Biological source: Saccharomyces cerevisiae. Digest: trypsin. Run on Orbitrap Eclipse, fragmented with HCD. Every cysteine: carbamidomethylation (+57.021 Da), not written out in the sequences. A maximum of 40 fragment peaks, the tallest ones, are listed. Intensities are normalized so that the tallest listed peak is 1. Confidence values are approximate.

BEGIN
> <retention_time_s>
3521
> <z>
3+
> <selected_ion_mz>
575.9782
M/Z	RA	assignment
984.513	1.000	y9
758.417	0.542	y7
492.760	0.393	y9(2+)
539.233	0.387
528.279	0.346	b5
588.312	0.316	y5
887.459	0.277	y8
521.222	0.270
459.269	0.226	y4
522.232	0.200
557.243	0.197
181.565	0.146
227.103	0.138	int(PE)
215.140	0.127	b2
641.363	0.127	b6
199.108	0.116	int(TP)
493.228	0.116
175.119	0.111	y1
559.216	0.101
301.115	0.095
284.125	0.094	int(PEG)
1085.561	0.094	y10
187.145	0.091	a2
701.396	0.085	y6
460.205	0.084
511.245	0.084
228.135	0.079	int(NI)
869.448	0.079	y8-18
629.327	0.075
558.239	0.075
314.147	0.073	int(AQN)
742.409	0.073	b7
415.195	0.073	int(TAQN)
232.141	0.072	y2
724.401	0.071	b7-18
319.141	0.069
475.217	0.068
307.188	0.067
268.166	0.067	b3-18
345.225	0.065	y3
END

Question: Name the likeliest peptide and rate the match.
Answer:
  ITAQNITPEGLENIGR [99%]

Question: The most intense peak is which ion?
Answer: Ion: y9. m/z: 984.513. Corresponds to the last 9 residues (PEGLENIGR), charge 1+.